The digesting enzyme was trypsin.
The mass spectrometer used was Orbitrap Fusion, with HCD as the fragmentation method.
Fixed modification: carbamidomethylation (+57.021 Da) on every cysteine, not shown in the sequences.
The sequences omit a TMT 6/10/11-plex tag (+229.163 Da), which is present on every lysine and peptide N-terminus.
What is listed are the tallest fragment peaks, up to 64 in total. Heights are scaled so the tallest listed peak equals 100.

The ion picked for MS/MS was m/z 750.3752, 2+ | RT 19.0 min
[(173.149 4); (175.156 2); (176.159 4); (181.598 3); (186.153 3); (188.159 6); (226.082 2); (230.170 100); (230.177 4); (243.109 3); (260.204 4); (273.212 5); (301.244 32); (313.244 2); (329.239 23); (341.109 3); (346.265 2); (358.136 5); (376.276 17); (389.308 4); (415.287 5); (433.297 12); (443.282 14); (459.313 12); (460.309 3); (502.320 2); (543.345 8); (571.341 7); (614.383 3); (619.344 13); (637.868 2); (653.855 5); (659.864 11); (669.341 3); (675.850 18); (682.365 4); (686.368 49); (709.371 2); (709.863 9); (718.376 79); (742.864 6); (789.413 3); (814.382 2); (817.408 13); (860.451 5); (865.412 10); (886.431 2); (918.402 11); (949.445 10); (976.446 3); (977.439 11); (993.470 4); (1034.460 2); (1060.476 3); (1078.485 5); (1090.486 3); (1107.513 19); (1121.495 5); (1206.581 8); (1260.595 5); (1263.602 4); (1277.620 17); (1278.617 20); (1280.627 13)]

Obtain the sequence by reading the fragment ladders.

Precursor at m/z 750.3752 and 2+, hence neutral mass 1498.736 Da.

b ions read from the N-terminal end; the starting point is a proton (1.007):
b1 329.239: +328.232 = V with the terminal +229.16
b2 443.282: +114.043 = N
b3 571.341: +128.059 = Q
b4 686.368: +115.027 = D
b5 817.408: +131.040 = M
b6 977.439: +160.031 = C(+57.02)
From the end of the b ladder to the whole peptide (MH+, less water): 504.29 = maybe K(+229.16) + M(+15.99); order not shown

Reading, N- to C-terminus: VNQDMC[504.29 Da] (unresolved stretches are given as masses).

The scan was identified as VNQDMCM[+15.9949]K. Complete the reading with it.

Gap 504.29 -> M[+15.9949]K[+229.1629] (504.293)
Total: 1498.735 Da calculated, 1498.736 Da from the precursor.

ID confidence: 0.99
Peak assignments: [(230.17, "cleaved tag"), (718.38, "precursor-CH4SO++"), (686.37, "b4"), (301.24, "a1"), (329.24, "b1"), (1107.51, "y7-CH4SO"), (376.28, "y1"), (443.28, "b2"), (817.41, "b5"), (619.34, "y3-CH4SO"), (459.31, "y2-CH4SO"), (977.44, "b6"), (865.41, "y5-CH4SO"), (949.45, "a6"), (543.35, "a3"), (571.34, "b3"), (358.14, "internal NQD"), (415.29, "a2"), (993.47, "y6-CH4SO"), (1060.48, "b7-CH4SO"), (789.41, "a5"), (669.34, "b4-NH3"), (814.38, "y4")]